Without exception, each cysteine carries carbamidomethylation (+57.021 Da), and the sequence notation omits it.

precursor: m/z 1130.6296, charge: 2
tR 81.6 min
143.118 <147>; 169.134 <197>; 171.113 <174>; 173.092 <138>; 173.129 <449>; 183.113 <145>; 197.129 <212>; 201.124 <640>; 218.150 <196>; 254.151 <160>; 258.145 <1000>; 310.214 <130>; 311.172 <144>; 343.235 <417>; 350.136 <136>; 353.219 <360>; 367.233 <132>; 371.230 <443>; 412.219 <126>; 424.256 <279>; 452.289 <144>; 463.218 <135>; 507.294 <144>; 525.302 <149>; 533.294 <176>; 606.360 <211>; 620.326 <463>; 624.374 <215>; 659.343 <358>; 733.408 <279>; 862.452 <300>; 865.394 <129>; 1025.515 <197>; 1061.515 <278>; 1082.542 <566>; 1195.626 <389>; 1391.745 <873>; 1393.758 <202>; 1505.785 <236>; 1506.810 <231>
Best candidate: SIGLVTALNPVLGYEISSDIAK
Confidence: 99%
Molecular formula: C102H170N24O33
Theoretical neutral mass: 2259.2362 Da
Mass error: +3.7 ppm
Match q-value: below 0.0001
Source protein: Aspartate ammonia-lyase (HMPREF9195_00168, A0AA87NP35)
Location: 403-424
Measured neutral mass: 2259.245 Da
Order taken from the database: S1-I2, V5-L8, P10-V11, S18-I20, A21-K22
Fragment annotation:
143.12 internal IG-CO
169.13 internal PV-CO
171.11 internal IG
173.09 internal TA
173.13 a2
183.11 b2-H2O
197.13 internal PV
201.12 b2
218.15 y2
258.15 b3
310.21 internal PVL
311.17 internal NPV
343.24 a4
350.14 internal GYE
353.22 b4-H2O
367.23 internal PVLG
371.23 b4
424.26 internal LNPV
452.29 b5-H2O
463.22 internal LGYE
533.29 y5
620.33 y6
624.37 b7-H2O
659.34 internal PVLGYE
733.41 y7
862.45 y8
1025.52 y9
1082.54 y10
1195.63 y11
1391.75 y13
1505.79 y14

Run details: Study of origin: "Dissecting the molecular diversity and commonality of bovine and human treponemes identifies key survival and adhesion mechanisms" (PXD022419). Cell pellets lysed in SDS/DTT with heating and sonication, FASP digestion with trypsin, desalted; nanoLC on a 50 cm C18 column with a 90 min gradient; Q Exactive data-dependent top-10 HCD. Experimental condition: material: cell pellet. Enzyme used for proteolysis: trypsin. MS instrument: Q Exactive.